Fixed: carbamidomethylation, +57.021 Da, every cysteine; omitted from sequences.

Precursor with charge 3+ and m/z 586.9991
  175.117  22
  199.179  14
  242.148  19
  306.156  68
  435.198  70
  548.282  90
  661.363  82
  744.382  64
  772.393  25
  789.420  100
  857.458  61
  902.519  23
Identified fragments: 175.117 = y1 | 306.156 = y2 | 435.198 = y3 | 548.282 = y4 | 661.363 = y5 | 789.420 = y6 | 744.382 = b8 | 857.458 = b9 | 772.393 = y6-NH3 | 242.148 = internal LQ
Leading candidate: IKGSTGEALLQLLEMR
Assignment confidence: 0.99
Modifications: none
Monoisotopic mass: 1757.9710 Da
Mass error: +2.6 ppm
Cleavages seen: 8 of 15
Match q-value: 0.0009
Stretches of unproven order: I1-A8

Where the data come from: Digestion protease: trypsin. The measurements were made on Q Exactive.